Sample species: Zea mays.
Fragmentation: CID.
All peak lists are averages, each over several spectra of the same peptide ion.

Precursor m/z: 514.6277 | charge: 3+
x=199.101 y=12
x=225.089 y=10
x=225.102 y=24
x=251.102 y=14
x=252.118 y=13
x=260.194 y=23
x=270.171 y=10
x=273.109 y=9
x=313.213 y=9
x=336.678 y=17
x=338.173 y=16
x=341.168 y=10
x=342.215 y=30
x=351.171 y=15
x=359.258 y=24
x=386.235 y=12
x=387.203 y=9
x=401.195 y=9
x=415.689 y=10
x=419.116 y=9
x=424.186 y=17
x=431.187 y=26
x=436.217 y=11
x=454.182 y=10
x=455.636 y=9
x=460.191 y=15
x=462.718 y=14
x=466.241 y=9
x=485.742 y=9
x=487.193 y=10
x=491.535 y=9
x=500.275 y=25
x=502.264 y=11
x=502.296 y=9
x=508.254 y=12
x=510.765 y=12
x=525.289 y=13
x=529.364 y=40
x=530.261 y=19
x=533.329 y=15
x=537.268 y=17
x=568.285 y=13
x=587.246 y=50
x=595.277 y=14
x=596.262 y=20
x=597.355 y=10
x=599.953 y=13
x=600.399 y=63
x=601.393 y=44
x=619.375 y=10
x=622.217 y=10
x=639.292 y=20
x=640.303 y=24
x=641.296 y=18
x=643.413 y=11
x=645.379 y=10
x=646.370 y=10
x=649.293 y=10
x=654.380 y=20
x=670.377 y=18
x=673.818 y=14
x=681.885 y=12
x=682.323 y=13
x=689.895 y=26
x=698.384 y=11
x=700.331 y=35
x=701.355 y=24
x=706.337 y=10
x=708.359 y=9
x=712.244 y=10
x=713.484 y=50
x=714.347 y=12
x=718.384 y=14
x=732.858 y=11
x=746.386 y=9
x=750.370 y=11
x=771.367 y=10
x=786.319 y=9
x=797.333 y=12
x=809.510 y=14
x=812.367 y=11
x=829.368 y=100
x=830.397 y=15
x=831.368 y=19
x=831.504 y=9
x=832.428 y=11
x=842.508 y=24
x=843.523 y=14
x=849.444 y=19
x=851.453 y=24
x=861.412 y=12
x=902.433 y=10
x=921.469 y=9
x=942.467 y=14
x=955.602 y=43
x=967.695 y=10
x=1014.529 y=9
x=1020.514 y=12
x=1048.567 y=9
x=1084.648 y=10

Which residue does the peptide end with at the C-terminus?
The residue is lysine (K).

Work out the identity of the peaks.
{"b7": 829.368, "y6": 600.399, "y7": 713.484, "b5": 587.246, "y6 13C": 601.393, "y9": 955.602, "y5": 529.364, "b6": 700.331, "y13^2+": 689.895, "y8": 842.508, "y3": 359.258, "y2": 260.194, "y12^2+": 654.380, "internal ASHQ": 424.186, "y10-H2O^2+": 533.329, "b8-H2O^2+": 462.718, "b8": 942.467, "y8 13C": 843.523, "b6-H2O": 682.323, "b13^2+": 698.384, "y12-H2O^2+": 645.379, "internal SHQL": 466.241}

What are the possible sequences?
YASHQLELAAVVLK (near certain, 99%)

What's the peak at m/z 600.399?
m/z 600.399, ion y6, the last 6 residues (AAVVLK), charge 1+.

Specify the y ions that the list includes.
y2, y3, y5, y6, y7, y8, y9, y12 and y13.

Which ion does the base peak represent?
At m/z 829.368 the ion is b7, which denotes the first 7 residues (YASHQLE), charge 1+.